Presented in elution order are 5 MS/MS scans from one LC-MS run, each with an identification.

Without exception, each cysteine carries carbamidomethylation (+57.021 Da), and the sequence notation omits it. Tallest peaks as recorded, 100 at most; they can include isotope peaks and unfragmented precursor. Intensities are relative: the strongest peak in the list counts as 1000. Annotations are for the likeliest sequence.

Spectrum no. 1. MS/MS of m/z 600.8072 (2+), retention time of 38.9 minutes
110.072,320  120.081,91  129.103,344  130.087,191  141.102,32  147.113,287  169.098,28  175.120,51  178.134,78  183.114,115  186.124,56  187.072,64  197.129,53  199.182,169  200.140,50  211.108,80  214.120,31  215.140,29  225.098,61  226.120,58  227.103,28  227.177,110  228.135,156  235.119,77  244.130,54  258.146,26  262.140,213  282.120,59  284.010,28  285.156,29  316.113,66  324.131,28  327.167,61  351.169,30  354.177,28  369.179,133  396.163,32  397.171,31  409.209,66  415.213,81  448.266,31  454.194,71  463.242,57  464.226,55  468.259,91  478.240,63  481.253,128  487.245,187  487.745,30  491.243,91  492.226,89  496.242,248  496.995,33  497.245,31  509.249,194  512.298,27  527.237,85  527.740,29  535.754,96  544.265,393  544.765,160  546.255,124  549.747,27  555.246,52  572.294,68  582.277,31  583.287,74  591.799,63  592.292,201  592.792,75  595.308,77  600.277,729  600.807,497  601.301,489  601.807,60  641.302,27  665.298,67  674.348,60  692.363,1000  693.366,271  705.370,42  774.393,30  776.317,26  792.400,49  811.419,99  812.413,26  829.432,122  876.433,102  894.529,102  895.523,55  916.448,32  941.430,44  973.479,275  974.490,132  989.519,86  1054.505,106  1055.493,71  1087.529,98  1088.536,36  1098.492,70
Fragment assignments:
692.363 y6
600.807 precursor 2+
544.265 y10 2+
129.103 y1-H2O
110.072 immonium H
147.113 y1
973.479 y9
693.366 y6 13C
496.242 y4
262.140 y2
592.292 precursor-NH3 2+
509.249 b5
130.087 y1-NH3
487.245 y9 2+
544.765 y10 2+ 13C
228.135 b2
974.490 y9 13C
481.253 a5
546.255 internal-PVSFD
829.432 y7
1054.505 b10
811.419 y7-H2O
1087.529 y10
535.754 y10-NH3 2+
120.081 immonium F
491.243 b5-H2O
492.226 b5-NH3
415.213 y7 2+
211.108 b2-NH3
595.308 y5
235.119 internal-HP
592.792 precursor-NH3 2+ 13C
409.209 y3
478.240 y9-H2O 2+
591.799 precursor-H2O 2+
225.098 internal-SH
674.348 y6-H2O
282.120 internal-GSH
244.130 y2-H2O
197.129 internal-PV
200.140 a2
792.400 b8
705.370 b7
1088.536 y10 13C
916.448 y8
396.163 internal-NGSH
497.245 y4 13C
774.393 b8-H2O
487.745 y9 2+ 13C
285.156 b3
354.177 b4-H2O
Proposed sequence: LNGSHPVSFDK
Confidence in the match: 0.99
Monoisotopic mass: 1199.5935 Da

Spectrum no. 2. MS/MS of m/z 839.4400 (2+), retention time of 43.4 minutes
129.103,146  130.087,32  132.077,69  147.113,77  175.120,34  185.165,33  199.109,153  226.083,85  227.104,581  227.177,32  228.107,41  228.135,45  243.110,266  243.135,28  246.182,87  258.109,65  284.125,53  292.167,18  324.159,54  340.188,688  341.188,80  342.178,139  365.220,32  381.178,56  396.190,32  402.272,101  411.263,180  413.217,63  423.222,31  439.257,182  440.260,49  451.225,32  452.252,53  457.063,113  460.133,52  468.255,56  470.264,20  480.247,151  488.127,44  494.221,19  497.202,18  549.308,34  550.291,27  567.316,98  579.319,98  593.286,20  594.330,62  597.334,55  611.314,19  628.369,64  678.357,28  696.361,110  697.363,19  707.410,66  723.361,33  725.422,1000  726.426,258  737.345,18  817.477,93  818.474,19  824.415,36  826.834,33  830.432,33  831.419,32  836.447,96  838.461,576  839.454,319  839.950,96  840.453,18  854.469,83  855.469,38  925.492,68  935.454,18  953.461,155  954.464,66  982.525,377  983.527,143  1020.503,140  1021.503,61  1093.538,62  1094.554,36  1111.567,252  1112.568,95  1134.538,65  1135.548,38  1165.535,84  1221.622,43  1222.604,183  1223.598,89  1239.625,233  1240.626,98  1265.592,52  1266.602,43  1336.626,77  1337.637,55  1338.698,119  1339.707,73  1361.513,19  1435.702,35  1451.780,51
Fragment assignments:
725.422 y7
340.188 b3
227.104 b2
982.525 y10
726.426 y7 13C
1111.567 y11
1239.625 y12
1222.604 y12-NH3
439.257 b4
411.263 a4
953.461 b9
199.109 a2
480.247 internal-PPEGV
129.103 y1-H2O
983.527 y10 13C
1338.698 y13
696.361 b6
402.272 y4
579.319 internal-PPEGVV
1240.626 y12 13C
567.316 b5
836.447 y8-H2O
1112.568 y11 13C
1223.598 y12-NH3 13C
246.182 y2
854.469 y8
147.113 y1
1339.707 y13 13C
707.410 y7-H2O
954.464 b9 13C
258.109 internal-QE
628.369 y6
381.178 internal-PPEG
324.159 internal-EPP
284.125 internal-PEG
1451.780 y14
440.260 b4 13C
228.135 internal-VQ
1221.622 y12-H2O
228.107 b2 13C
855.469 y8 13C
824.415 b8
549.308 b5-H2O
830.432 precursor-H2O 2+
130.087 y1-NH3
243.135 internal-EL
550.291 b5-NH3
470.264 internal-ELVQ
697.363 b6 13C
611.314 y12-H2O 2+
935.454 b9-H2O
Proposed sequence: PELVQEGAEPPEGVVK
Confidence in the match: 0.99
Monoisotopic mass: 1676.8621 Da

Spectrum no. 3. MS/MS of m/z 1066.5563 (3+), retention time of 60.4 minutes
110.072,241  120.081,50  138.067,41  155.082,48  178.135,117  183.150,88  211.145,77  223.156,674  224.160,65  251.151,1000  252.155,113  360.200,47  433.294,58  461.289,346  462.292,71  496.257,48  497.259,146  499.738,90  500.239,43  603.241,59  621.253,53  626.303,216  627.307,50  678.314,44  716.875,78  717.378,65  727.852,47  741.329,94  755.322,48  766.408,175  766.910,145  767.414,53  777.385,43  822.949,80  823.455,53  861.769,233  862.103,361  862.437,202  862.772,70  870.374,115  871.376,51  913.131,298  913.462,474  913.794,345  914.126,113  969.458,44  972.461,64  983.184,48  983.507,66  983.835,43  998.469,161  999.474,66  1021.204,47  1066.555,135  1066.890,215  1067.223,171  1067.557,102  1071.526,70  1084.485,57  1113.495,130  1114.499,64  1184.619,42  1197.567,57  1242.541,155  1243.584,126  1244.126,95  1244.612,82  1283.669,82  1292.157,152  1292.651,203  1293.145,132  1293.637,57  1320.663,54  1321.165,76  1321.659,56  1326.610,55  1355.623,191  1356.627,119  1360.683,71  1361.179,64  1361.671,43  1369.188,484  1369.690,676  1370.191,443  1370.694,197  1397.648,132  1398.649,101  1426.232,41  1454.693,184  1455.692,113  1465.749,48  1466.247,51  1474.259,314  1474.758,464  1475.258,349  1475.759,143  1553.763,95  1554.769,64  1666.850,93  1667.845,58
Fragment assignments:
251.151 b2
1369.690 y24 2+ 13C
223.156 a2
1369.188 y24 2+
1474.758 y26 2+ 13C
1370.191 y24 2+ 13C2
1475.258 y26 2+ 13C2
461.289 b4
1474.259 y26 2+
110.072 immonium H
626.303 y5
1066.890 precursor 3+ 13C
1292.651 y22 2+ 13C
1370.694 y24 2+ 13C3
1355.623 y11
1454.693 y12
766.408 b14 2+
1067.223 precursor 3+ 13C2
998.469 y8
1242.541 y10
1292.157 y22 2+
497.259 y4
766.910 b14 2+ 13C
1475.759 y26 2+ 13C3
1066.555 precursor 3+
1293.145 y22 2+ 13C2
1113.495 y9
1356.627 y11 13C
870.374 y7
252.155 b2 13C
1455.692 y12 13C
1067.557 precursor 3+ 13C3
1553.763 y13
741.329 y6
1666.850 y14
499.738 y8 2+
183.150 internal-LP-CO
822.949 b15 2+
716.875 b13 2+
211.145 internal-LP
1321.165 y23 2+ 13C
462.292 b4 13C
1360.683 y24-NH3 2+
999.474 y8 13C
224.160 a2 13C
717.378 b13 2+ 13C
1554.769 y13 13C
1114.499 y9 13C
1361.179 y24-NH3 2+ 13C
433.294 a4
1667.845 y14 13C
1293.637 y22 2+ 13C3
1321.659 y23 2+ 13C2
1320.663 y23 2+
767.414 b14 2+ 13C2
823.455 b15 2+ 13C
1466.247 y26-NH3 2+ 13C
871.376 y7 13C
627.307 y5 13C
120.081 immonium F
496.257 internal-PGPPF
155.082 internal-PG
1465.749 y26-NH3 2+
727.852 y12 2+
360.200 y3
678.314 y11 2+
1361.671 y24-NH3 2+ 13C2
500.239 y8 2+ 13C
777.385 y13 2+
Proposed sequence: HLPLPGPPFSFQNVLVVLEDKEDEHNAR
Confidence in the match: 0.99
Monoisotopic mass: 3196.6305 Da

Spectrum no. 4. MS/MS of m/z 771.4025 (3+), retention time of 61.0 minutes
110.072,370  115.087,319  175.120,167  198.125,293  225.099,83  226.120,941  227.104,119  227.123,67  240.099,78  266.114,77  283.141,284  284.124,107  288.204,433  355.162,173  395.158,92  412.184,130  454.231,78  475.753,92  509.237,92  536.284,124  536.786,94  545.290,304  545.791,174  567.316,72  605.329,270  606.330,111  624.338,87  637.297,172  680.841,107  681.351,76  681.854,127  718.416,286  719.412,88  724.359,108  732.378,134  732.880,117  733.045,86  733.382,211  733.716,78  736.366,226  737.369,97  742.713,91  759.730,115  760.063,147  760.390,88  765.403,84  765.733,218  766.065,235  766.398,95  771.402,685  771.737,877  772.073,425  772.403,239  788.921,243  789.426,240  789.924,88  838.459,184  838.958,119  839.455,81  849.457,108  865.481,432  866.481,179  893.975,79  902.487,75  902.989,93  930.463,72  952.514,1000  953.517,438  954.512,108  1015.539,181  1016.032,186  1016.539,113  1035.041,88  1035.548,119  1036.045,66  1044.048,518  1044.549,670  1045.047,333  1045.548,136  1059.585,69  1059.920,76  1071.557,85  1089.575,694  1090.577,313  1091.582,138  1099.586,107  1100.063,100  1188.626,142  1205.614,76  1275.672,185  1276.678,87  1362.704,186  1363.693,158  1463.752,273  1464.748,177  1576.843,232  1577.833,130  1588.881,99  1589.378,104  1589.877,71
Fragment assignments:
952.514 y8
226.120 b2
771.737 precursor 3+ 13C
1089.575 y9
771.402 precursor 3+
1044.549 y19 2+ 13C
1044.048 y19 2+
953.517 y8 13C
288.204 y2
865.481 y7
772.073 precursor 3+ 13C2
110.072 immonium H
1045.047 y19 2+ 13C2
1090.577 y9 13C
545.290 y9 2+
198.125 a2
718.416 y6
283.141 b3
1463.752 y13
605.329 y5
788.921 y14 2+
789.426 y14 2+ 13C
772.403 precursor 3+ 13C3
766.065 precursor-NH3 3+ 13C
1576.843 y14
736.366 b7
765.733 precursor-NH3 3+
1016.032 y18 2+ 13C
1362.704 y12
1275.672 y11
838.459 y15 2+
1015.539 y18 2+
866.481 y7 13C
1464.748 y13 13C
545.791 y9 2+ 13C
355.162 internal-PEQ
637.297 b6
175.120 y1
1091.582 y9 13C2
1045.548 y19 2+ 13C3
732.378 y13 2+
412.184 internal-QGPE
681.854 y12 2+
536.284 y9-H2O 2+
227.104 internal-PE
1035.548 y19-H2O 2+ 13C
838.958 y15 2+ 13C
732.880 y13 2+ 13C
1016.539 y18 2+ 13C2
606.330 y5 13C
849.457 b8
724.359 b14 2+
954.512 y8 13C2
680.841 b13 2+
284.124 internal-GPE
737.369 b7 13C
766.398 precursor-NH3 3+ 13C2
536.786 y9-H2O 2+ 13C
902.989 y16 2+ 13C
509.237 b5
789.924 y14 2+ 13C2
1035.041 y19-H2O 2+
1276.678 y11 13C
1071.557 y9-H2O
765.403 precursor-H2O 3+
225.099 internal-HS
839.455 y15 2+ 13C2
893.975 y16-NH3 2+
454.231 internal-PEQV
266.114 b3-NH3
1205.614 b12-H2O
902.487 y16 2+
567.316 internal-PEQVL
227.123 b2 13C
1036.045 y19-H2O 2+ 13C2
Proposed sequence: PQGPEQVLTSSVHSFLSTELR
Confidence in the match: 0.98
Monoisotopic mass: 2311.1808 Da

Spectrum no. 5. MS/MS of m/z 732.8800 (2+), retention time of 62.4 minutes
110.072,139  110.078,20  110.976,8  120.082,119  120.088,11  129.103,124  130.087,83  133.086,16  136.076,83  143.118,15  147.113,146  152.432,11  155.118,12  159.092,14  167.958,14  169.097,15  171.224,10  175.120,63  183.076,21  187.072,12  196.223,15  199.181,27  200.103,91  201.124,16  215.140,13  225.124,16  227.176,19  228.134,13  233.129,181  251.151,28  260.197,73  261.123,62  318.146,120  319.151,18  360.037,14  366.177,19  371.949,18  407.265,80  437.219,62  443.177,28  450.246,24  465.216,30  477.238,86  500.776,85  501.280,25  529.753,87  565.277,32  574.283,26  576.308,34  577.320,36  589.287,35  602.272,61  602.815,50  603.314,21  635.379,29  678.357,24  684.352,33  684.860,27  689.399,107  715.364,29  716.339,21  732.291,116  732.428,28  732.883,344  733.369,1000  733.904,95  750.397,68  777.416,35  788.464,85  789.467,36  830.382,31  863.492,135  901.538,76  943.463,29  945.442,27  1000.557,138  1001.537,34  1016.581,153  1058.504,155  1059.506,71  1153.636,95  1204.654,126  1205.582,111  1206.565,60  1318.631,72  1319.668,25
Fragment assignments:
732.883 precursor 2+
233.129 a2
1058.504 b9
147.113 y1
110.072 immonium H
1000.557 y8
863.492 y7
1204.654 y10
129.103 y1-H2O
318.146 b3
120.082 immonium F
1205.582 b10
529.753 b9 2+
500.776 y8 2+
130.087 y1-NH3
136.076 immonium Y
407.265 y3
260.197 y2
1318.631 b11
1059.506 b9 13C
750.397 y6
261.123 b2
437.219 a4
602.272 b5
602.815 y10 2+
684.352 y11 2+
830.382 b7
465.216 b4
635.379 y5
943.463 b8
715.364 b6
251.151 internal-HL
501.280 y8 2+ 13C
603.314 y10 2+ 13C
366.177 internal-HLD
319.151 b3 13C
Proposed sequence: PYGFHLDLDFLK
Confidence in the match: 0.99
Monoisotopic mass: 1463.7449 Da

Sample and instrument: The sample material stems from Homo sapiens. Peptides were fragmented with HCD.